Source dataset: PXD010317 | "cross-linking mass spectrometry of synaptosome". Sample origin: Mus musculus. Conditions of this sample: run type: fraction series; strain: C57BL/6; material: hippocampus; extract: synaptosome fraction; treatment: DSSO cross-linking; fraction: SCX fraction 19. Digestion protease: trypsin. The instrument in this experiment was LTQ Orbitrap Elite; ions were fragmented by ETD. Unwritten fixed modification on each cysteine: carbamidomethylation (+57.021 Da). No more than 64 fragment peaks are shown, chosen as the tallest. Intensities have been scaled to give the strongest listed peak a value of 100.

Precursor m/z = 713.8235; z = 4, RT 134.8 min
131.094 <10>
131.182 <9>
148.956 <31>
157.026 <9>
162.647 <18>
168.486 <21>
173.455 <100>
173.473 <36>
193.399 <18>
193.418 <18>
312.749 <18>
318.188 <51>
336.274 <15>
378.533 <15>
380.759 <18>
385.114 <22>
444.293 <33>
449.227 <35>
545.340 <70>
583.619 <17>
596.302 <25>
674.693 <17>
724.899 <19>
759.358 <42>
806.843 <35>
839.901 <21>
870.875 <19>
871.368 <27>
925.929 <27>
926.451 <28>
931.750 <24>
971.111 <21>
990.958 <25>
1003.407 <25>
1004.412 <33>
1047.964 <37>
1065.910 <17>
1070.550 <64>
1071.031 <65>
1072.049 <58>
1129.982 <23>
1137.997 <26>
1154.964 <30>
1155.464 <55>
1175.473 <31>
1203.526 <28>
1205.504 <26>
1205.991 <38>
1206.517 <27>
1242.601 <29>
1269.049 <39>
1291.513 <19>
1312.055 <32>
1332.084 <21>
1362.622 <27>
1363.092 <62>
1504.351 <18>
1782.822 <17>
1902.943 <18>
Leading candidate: RGSMFYDEDGDLAHEFYEETIVTK
Confidence: near certain, 99%
Modifications: none | Chemical formula: C126H182N30O44S | Calculated monoisotopic mass: 2851.2647 Da | Mass error: +0.1 ppm | Intensity explained: 32% | Backbone bonds with an ion: 12 of 23 | From protein: Tumor suppressor candidate 2 (Tusc2, Q9WVF8) | Location: 48-71 | Taxon: Mus musculus | Neutral mass: 2851.265 Da | Residues the ladder does not order: R1-G2, D7-E8, D9-G10, D11-H14, F16-E19, I21-T23
Labelled peaks:
* 545.340 = z5
* 1155.464 = c19++ isotope
* 318.188 = c3
* 759.358 = c6
* 1047.964 = z18++
* 449.227 = c4
* 444.293 = z4
* 1312.055 = z22++
* 1175.473 = c10
* 1154.964 = c19++
* 1242.601 = z10
* 925.929 = z16++
* 1205.504 = c20++
* 596.302 = c5
* 839.901 = z14++
* 870.875 = c15++
* 131.094 = z1